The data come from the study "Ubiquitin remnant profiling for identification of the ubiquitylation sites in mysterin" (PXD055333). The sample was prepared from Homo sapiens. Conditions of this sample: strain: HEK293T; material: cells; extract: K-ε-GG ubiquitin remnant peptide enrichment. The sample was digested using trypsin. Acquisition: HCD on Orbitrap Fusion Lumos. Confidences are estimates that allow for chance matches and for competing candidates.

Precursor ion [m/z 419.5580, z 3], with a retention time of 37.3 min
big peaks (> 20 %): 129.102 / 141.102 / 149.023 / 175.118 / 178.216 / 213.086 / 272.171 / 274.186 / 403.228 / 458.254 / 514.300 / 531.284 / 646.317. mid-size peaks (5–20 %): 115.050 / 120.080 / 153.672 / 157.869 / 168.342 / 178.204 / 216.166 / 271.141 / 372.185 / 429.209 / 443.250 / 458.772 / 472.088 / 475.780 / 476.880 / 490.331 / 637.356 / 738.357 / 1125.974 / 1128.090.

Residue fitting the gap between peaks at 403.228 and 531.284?
Taking the difference yields 128.056, in agreement with glutamine (Q), residue mass 128.059.

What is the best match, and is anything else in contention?
LK[GG]SAPDQEVR (near certain)

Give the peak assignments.
y1+ 175.118, y2+ 274.186, y6++ 372.185, y3+ 403.228, b4+ 514.300, y4+ 531.284, y5+ 646.317

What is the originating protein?
ADP-ribosylation factor-like protein 3 (ARL3, P36405), residues 10 to 19.

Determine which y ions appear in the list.
y1, y2, y3, y4, y5 and y6.

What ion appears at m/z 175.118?
The annotation at m/z 175.118 is y1+, which stands for the last residue (R), charge 1+.

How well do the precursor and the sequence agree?
The error is +0.1 ppm relative to the theoretical m/z of 419.5580.